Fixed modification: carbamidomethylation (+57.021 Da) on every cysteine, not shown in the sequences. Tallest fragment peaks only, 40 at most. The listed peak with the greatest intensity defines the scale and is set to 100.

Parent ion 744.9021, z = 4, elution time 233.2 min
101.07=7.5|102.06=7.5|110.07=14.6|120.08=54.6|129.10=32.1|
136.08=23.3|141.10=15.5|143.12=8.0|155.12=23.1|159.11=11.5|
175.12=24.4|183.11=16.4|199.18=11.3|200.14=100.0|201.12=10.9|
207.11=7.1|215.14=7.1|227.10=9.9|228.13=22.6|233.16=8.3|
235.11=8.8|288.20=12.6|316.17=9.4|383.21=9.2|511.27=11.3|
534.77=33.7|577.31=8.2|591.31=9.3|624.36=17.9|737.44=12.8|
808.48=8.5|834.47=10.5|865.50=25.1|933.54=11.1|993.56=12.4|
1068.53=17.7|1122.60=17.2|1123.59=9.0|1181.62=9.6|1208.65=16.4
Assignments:
200.14	a2
120.08	imm F
865.50	y8
175.12	y1
228.13	b2
624.36	y5
1122.60	y10
1208.65	y21^2
110.07	imm H
737.44	y6
993.56	y9
511.27	y4
227.10	internal-PE
383.21	y3
235.11	internal-FS
808.48	y7
101.07	imm Q
102.06	imm E
207.11	internal-FS-CO
Candidates:
1. NIFSVPEIVRETQDLIEQGALLQAHR | 90%
Modifications: none
Chemical formula: C131H214N38O41
Calculated mass: 2975.5829 Da
Error: -1.2 ppm
Backbone bonds with an ion: 11 of 25
Protein match: Exocyst complex component 3 (EXOC3, O60645)
Position in protein: 118-143
Order not shown by the fragments: N1-I2, F3-V5, P6-I16, A24-H25

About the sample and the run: The sample comes from Homo sapiens. Experimental condition: material: primary fibroblasts; treatment: interleukin 1-beta; extract: cytoplasmic fraction; method: Q Exactive, data-dependent, label-free. The proteins had been digested by trypsin. For these spectra the fragmentation method was HCD.